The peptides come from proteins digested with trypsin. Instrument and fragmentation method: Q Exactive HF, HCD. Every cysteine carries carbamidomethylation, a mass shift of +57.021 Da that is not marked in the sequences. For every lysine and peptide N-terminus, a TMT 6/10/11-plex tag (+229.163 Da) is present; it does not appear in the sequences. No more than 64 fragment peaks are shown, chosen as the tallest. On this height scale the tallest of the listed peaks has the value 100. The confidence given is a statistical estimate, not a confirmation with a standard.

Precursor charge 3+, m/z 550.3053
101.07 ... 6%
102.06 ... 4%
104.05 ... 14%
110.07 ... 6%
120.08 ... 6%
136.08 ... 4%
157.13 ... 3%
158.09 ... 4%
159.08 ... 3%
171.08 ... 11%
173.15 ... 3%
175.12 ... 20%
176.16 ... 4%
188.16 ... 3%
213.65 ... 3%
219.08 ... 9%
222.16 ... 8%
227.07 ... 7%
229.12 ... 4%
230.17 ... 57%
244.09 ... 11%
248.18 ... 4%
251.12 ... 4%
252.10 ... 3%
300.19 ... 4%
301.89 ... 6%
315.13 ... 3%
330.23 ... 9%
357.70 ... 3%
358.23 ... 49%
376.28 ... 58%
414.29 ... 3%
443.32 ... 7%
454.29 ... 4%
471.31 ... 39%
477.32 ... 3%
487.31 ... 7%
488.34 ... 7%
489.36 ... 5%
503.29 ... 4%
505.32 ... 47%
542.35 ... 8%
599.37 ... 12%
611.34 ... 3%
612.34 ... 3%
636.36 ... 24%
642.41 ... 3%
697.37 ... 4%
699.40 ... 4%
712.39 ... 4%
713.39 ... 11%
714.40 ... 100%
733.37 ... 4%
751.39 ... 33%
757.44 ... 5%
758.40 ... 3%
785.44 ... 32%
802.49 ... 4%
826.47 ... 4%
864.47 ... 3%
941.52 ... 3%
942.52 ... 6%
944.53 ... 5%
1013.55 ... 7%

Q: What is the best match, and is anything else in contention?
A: QIQDAIDMEK 99%

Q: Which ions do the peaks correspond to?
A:
m/z 101.07: Imm-Q
m/z 102.06: Imm-E
m/z 104.05: Imm-M
m/z 229.12: int. ID
m/z 230.17: whole tag
m/z 244.09: int. QD
m/z 315.13: int. QDA
m/z 330.23: a1
m/z 358.23: b1
m/z 376.28: y1
m/z 443.32: a2
m/z 454.29: b2-NH3
m/z 471.31: b2
m/z 487.31: y2-H2O
m/z 505.32: y2
m/z 599.37: b3
m/z 636.36: y3
m/z 697.37: b4-NH3
m/z 714.40: b4
m/z 733.37: y4-H2O
m/z 751.39: y4
m/z 757.44: a5
m/z 785.44: b5
m/z 864.47: y5
m/z 1013.55: b7

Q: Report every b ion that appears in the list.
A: b1, b2, b3, b4, b5 and b7.

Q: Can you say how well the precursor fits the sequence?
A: The computed m/z is 550.3042; the error is therefore +2.0 ppm.

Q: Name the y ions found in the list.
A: y1, y2, y3, y4 and y5.